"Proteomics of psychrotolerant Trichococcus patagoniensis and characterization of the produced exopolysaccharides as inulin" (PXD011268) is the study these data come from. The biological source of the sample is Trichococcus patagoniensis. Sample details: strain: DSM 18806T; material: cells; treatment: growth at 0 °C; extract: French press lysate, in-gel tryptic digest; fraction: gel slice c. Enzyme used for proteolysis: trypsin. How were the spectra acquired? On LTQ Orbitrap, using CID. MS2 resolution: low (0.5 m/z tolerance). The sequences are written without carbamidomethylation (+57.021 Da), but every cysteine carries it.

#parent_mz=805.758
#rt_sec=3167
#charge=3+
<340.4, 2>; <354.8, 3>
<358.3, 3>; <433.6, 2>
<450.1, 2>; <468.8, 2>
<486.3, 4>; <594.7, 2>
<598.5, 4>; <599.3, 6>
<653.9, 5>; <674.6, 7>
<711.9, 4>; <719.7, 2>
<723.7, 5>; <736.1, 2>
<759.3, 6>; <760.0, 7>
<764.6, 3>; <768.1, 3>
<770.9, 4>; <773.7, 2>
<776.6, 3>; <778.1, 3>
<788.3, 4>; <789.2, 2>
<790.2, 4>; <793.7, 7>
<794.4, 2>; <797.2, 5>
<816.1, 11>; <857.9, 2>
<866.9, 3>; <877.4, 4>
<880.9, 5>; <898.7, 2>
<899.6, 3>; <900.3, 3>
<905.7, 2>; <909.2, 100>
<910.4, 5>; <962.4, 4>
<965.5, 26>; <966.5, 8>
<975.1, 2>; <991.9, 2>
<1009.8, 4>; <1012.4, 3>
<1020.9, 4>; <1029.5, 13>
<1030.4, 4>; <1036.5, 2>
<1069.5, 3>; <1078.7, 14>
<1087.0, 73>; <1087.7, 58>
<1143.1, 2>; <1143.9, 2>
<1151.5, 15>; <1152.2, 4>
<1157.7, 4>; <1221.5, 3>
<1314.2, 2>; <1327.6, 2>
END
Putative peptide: IEDQLGELAVYDGLKSFYNLK (confident)
Modifications: none | Monoisotopic mass: 2414.2369 Da | Bond coverage: 8 of 20 | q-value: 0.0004 | Neutral mass: 2414.252 Da | Order not shown by the fragments: G6-E7, L8-L14, K15-N19, L20-K21
Interpreted peaks: 358.3 b3, 486.3 b4, 599.3 b5, 816.1 y14(2+), 899.6 y7, 909.2 y16(2+), 965.5 y17(2+), 1029.5 y18(2+), 1078.7 b19(2+), 1087.0 y19(2+), 1151.5 y20(2+)